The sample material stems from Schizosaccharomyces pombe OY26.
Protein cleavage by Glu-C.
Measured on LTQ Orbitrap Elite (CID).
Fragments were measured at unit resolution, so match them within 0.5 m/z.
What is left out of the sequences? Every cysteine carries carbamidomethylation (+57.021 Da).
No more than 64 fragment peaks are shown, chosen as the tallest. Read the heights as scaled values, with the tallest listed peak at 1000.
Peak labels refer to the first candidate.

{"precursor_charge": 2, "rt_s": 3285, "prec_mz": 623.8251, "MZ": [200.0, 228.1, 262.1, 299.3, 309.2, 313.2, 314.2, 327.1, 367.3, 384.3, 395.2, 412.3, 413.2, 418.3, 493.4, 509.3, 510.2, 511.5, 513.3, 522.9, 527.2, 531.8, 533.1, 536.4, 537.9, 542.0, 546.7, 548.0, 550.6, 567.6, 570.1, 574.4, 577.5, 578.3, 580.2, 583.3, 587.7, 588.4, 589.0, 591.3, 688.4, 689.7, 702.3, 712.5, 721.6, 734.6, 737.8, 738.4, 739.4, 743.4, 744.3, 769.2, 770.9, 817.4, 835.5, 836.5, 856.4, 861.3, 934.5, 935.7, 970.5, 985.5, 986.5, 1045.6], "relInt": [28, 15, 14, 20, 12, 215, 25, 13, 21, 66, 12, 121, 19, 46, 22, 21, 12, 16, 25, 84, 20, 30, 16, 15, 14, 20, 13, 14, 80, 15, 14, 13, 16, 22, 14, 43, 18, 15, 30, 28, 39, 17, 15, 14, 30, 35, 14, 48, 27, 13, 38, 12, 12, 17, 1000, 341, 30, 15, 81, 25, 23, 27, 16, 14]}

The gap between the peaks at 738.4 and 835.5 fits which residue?
A difference of 97.1 is observed; it matches proline (P), residue mass 97.1.

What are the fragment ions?
513.3: y4 | 738.4: y6 | 835.5: y7 | 418.3: y7^2 | 934.5: y8 | 531.8: y9^2 | 313.2: b3 | 412.3: b4 | 509.3: b5 | 970.5: b9 | 550.6: b10^2 | 522.9: y9-18^2 | 384.3: a4 | 413.2: b4 13C | 739.4: y6 13C | 836.5: y7 13C | 935.7: y8 13C

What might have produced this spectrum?
IAQVPPQHVEE (confidence 99%)

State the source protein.
Probable UTP--glucose-1-phosphate uridylyltransferase (fyu1, P78811), residues 302 to 312.

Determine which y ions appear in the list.
y4, y6, y7, y8 and y9.